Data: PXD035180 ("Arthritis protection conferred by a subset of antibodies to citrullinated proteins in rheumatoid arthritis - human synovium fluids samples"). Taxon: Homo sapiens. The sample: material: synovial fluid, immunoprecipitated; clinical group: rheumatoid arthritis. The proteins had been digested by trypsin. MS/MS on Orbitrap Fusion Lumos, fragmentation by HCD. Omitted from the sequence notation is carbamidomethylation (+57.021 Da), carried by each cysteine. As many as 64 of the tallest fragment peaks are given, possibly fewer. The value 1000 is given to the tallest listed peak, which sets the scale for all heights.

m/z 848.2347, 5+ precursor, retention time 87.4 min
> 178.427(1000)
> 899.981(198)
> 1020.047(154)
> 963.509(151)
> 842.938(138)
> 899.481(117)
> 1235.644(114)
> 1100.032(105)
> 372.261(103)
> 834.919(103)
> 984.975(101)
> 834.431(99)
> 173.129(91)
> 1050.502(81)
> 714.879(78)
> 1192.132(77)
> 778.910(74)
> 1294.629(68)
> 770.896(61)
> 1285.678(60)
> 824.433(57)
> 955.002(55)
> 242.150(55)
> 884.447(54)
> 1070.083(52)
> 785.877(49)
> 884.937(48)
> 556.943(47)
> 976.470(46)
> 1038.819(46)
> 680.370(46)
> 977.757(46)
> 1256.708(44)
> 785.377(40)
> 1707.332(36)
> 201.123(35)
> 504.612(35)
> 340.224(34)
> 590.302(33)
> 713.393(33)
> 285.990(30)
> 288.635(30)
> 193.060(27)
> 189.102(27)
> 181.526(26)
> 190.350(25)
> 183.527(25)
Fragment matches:
m/z 372.261: y3
m/z 1256.708: y10
m/z 714.879: y12++
m/z 778.910: y13++
m/z 842.938: y14++
m/z 899.481: y15++
m/z 963.509: y16++
m/z 1020.047: y17++
m/z 680.370: y17+++
m/z 713.393: y18+++
m/z 1192.132: y21++
m/z 1235.644: y22++
m/z 201.123: b2
m/z 1294.629: b12
m/z 785.377: b14++
m/z 834.919: b15++
m/z 884.447: b16++
m/z 984.975: b19++
m/z 1050.502: b20++
m/z 1100.032: b21++
m/z 834.431: y14-NH3++
m/z 955.002: y16-NH3++
m/z 976.470: b19-NH3++
m/z 173.129: a2
m/z 242.150: int. LQ
m/z 785.877: b14++ iso1
m/z 899.981: y15++ iso1
Possible peptides:
1. SLGFCDTTNKGLFQVVSGGMVLQLQQGDQVWVEKDPKK (0.90)
Modified residues: only the fixed ones
Theoretical neutral mass: 4236.1348 Da
Bond coverage: 16 of 37
Taxon: Homo sapiens
Precursor neutral mass: 4236.137 Da
Order not fixed by the main ion series: S1-L2, G3-L12, F13-Q14, G27-D28, Q29-D35, P36-K38